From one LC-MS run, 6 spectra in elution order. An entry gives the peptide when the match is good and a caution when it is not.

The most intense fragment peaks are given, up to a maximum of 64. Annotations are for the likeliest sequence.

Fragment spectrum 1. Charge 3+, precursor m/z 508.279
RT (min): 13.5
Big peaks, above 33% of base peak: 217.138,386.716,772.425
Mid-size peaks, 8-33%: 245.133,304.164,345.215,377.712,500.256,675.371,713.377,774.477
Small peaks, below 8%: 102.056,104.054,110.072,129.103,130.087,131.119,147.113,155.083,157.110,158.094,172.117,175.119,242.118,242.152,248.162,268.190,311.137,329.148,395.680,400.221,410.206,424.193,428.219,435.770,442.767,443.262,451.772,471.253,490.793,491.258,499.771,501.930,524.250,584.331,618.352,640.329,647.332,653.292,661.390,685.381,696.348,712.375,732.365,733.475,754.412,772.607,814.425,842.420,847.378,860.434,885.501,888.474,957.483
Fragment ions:
ion	m/z
y1+	175.119
y4+	524.250
y5+	653.292
y6++	395.680
y7+	847.378
y7++	424.193
y12++	712.375
b7+	733.475
b8++	435.770
y1-H2O+	157.110
y1-NH3+	158.094
y11-NH3++	647.332
Imm-E	102.056
Imm-H	110.072
What it could be: {"VLRPPIGHEYEGR": "highly likely"}
Modifications: none
Explained intensity: 8%
Probable co-eluting peptide: MLPGSSVPTK [z=2] - y1+ 147.113, b2+ 245.133, y2+ 248.162, y3+ 345.215, y6+ 618.352, y7+ 675.371, y8+ 772.425

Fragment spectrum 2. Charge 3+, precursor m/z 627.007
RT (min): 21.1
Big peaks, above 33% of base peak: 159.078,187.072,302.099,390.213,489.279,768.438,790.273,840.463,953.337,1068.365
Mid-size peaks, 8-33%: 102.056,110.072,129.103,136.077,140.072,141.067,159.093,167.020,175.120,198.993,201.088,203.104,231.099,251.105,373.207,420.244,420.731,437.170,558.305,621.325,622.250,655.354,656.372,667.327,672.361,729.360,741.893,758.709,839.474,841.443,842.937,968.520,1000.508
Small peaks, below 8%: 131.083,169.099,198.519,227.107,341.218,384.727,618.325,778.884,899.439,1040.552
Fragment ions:
ion	m/z
y3+	373.207
y6+	672.361
y8+	840.463
y8++	420.731
y10+	1040.552
b6+	655.354
b7+	768.438
b7++	384.727
b8+	839.474
b8++	420.244
b9+	968.520
y1-H2O+	129.103
prec-NH3+++	621.325
Imm-E	102.056
What it could be: {"RQIEAGLAEAPADIAPEK": "highly likely"}
Modifications: none
Explained intensity: 24%

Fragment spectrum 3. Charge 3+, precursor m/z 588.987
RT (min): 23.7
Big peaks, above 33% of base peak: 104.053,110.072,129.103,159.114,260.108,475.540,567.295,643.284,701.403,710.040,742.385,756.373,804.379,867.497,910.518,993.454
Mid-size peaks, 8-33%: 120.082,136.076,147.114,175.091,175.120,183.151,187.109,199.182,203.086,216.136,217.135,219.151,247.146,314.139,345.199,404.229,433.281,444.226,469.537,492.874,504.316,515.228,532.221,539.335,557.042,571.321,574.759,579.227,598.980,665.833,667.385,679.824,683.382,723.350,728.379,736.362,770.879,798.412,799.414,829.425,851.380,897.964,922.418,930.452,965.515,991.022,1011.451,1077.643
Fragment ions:
ion	m/z
y1+	147.114
y6+	683.382
y9+	910.518
b4+	515.228
b5+	643.284
b6+	756.373
y1-H2O+	129.103
y2-NH3+	187.109
a6+	728.379
Imm-H	110.072
Imm-Y	136.076
What it could be: {"HYDVQLVGGITLHQGK": "highly likely"}
Modifications: none
Explained intensity: 20%
Probable co-eluting peptide: MPFSVHDNVDHPISLYAASKK [z=4] - y4+ 433.281, y5+ 504.316, y6+ 667.385, y8+ 867.497, y10+ 1077.643

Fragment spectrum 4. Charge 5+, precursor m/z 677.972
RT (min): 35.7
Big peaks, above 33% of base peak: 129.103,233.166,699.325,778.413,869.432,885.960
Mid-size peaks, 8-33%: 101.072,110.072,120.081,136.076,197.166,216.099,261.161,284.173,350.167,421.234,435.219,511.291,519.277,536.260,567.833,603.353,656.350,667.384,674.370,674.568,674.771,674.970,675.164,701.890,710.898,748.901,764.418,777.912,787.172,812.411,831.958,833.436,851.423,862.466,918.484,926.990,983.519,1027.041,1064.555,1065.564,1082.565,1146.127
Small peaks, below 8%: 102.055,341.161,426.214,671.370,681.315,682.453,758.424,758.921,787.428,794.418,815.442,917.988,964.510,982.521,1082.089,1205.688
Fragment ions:
ion	m/z
y2+	284.173
y3+	421.234
y4+	536.260
y5+	699.325
y5++	350.167
y6+	812.411
y7+	869.432
y7++	435.219
y8+	982.521
y13++	748.901
y15++	862.466
y16++	926.990
y18++	1027.041
b6+	682.453
b9++	511.291
b10++	567.833
b11+	1205.688
b11++	603.353
b12++	667.384
b13++	710.898
b15++	831.958
b21++	1146.127
b21+++	764.418
y1-H2O+	129.103
y5-H2O+	681.315
y5-H2O++	341.161
y7-H2O+	851.423
y7-H2O++	426.214
y8-H2O+	964.510
y16-H2O++	917.988
y19-NH3++	1082.565
b13-H2O++	701.890
b14-NH3++	758.921
prec-H2O^5	674.370
prec-NH3^5	674.568
int(QS)	216.099
Imm-Q	101.072
Imm-E	102.055
Imm-H	110.072
Imm-Y	136.076
prec-NH3^5 iso1	674.771
prec-NH3^5 iso2	674.970
y16-H2O++ iso1	918.484
What it could be: {"KIILVDHSDLAQSLENLSKGELIGIYDHHK": "almost certain"}
Modifications: none
Explained intensity: 62%

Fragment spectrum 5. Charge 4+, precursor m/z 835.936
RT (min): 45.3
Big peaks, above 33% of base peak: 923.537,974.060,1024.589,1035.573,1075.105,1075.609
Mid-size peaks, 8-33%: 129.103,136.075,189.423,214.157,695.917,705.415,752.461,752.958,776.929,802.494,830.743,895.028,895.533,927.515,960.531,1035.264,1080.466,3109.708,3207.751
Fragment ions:
ion	m/z
y12++	695.917
y13++	752.461
y16++	895.028
y17++	923.537
y18++	974.060
y19++	1024.589
y20++	1075.105
Imm-Y	136.075
y13++ iso1	752.958
y16++ iso1	895.533
y20++ iso1	1075.609
What it could be: {"ELGM[Oxidation]TGEETDITTTGGEVLGVILRDGKTYLR": "about even"}

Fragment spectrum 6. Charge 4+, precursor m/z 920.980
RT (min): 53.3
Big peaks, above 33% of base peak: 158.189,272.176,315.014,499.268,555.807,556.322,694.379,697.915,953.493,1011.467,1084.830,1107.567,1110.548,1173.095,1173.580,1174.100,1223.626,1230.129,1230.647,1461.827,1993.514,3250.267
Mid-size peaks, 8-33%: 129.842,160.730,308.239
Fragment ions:
ion	m/z
y6+	694.379
y9+	1011.467
y10+	1110.548
y11+	1223.626
b9++	499.268
b10++	555.807
b20++	1107.567
b21++	1173.095
What it could be: {"AEGRHSVFLLLTDIMKEGSEMLIVSDDPSYVTK": "highly likely"}
Modifications: none
Explained intensity: 36%

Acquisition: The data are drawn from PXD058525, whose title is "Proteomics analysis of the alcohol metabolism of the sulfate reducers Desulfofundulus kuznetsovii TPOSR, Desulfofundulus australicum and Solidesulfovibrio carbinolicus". The sample: material: cells; genotype: wild type; treatment: electron donor: ethanol; dose: 20 mM; medium: sulfate basal medium with cobalt and vitamin B12; time: mid-exponential phase. The digesting enzyme was trypsin. The peptide ions were fragmented by HCD; the mass spectrometer was Orbitrap Exploris 480.